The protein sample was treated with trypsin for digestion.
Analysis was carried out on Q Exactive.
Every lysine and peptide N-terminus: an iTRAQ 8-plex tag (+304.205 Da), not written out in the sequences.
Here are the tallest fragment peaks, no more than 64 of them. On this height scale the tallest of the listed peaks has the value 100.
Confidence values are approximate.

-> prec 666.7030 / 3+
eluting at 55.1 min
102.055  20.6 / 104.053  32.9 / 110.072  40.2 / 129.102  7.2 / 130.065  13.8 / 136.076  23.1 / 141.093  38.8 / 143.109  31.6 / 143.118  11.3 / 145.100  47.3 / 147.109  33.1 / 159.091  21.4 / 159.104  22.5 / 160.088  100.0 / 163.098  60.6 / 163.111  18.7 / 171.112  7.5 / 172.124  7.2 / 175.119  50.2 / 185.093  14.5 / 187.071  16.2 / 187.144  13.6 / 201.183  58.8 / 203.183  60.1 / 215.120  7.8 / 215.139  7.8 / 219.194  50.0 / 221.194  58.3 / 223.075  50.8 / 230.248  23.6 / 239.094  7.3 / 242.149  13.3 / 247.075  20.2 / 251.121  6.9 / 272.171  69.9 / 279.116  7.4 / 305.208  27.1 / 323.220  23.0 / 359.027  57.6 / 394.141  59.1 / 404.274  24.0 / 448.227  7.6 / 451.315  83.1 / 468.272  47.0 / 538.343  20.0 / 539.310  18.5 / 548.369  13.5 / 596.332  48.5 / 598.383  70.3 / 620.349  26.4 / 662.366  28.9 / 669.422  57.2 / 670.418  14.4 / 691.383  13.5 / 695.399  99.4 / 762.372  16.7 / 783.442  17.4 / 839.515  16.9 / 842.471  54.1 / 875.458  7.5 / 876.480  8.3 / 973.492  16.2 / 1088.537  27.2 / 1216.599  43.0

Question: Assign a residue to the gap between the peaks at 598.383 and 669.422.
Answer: The separation is 71.039, consistent with alanine (A) at residue mass 71.037.

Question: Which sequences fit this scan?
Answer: YAGVFMDAGLAFK (confidence 99%)

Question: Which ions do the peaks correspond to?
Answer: {"695.399": "b4", "451.315": "y1", "598.383": "y2", "394.141": "FMD internal", "669.422": "y3", "842.471": "b5", "596.332": "b3", "468.272": "b1", "1216.599": "b9", "104.053": "M immonium", "1088.537": "b7", "305.208": "tag ion", "136.076": "Y immonium", "539.310": "b2", "839.515": "y5", "973.492": "b6", "242.149": "AGL internal"}

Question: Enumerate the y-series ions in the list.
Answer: y1, y2, y3 and y5.

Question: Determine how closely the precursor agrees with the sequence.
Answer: The mass error is -1.7 ppm, as the calculated m/z is 666.7041.